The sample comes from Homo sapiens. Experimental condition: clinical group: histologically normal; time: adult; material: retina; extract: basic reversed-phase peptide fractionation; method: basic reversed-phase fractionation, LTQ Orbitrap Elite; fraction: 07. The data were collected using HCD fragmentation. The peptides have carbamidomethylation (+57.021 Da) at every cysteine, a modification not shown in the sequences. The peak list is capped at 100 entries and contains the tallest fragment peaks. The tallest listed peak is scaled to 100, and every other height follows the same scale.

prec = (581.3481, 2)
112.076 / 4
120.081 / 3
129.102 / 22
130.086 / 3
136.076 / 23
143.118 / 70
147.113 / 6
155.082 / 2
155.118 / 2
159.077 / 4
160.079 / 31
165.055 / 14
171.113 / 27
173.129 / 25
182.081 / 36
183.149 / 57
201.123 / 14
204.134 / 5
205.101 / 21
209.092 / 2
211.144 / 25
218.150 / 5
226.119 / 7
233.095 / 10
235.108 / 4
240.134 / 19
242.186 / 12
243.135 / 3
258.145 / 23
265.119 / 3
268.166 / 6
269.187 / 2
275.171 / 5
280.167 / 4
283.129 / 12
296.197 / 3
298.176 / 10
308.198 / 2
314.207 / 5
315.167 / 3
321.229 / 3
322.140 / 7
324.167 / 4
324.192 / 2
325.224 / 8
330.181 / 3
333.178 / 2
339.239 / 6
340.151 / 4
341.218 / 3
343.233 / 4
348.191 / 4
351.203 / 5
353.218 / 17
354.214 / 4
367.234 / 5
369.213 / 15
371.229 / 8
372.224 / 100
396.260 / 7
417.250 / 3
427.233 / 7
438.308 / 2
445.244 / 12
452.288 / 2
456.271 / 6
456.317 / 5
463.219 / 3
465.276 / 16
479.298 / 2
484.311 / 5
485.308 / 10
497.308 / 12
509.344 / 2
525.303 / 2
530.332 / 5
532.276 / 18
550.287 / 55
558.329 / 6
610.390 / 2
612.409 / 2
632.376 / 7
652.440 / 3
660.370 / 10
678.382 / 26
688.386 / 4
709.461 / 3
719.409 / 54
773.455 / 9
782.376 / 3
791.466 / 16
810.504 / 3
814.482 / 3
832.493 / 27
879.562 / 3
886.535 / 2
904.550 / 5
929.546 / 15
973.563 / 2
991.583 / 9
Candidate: GLSLLKPLGTY
Match probability: 99%
Calculated monoisotopic mass: 1160.6805 Da
Intensity explained: 41%
Cleavages seen: 9 of 10
Protein: Synaptic vesicle membrane protein VAT-1 homolog-like (VAT1L, Q9HCJ6)
Residues: 262-272
Precursor neutral mass: 1160.682 Da
Order not fixed by the main ion series: G1-L2
Ion assignments: 136.076 (imm. Y), 143.118 (a2), 171.113 (b2), 182.081 (y1), 240.134 (b3-H2O), 258.145 (b3), 265.119 (y2-H2O), 268.166 (int. PLG), 283.129 (y2), 296.197 (int. LSL-H2O), 314.207 (int. LSL), 322.140 (y3-H2O), 339.239 (int. LKP), 340.151 (y3), 343.233 (a4), 353.218 (b4-H2O), 369.213 (int. PLGT), 371.229 (b4), 396.260 (int. KPLG), 456.317 (a5), 484.311 (b5), 532.276 (y5-H2O), 550.287 (y5), 612.409 (b6), 660.370 (y6-H2O), 678.382 (y6), 709.461 (b7), 773.455 (y7-H2O), 791.466 (y7), 879.562 (b9), 886.535 (y8-H2O), 904.550 (y8), 973.563 (y9-H2O), 991.583 (y9)
Likely co-fragmented peptide: MTPLSFIPGAK, 2+, precursor 581.33. Ions: 147.113 (y1), 218.150 (y2), 233.095 (b2), 275.171 (y3), 372.224 (y4), 485.308 (y5), 632.376 (y6), 719.409 (y7), 832.493 (y8), 929.546 (y9)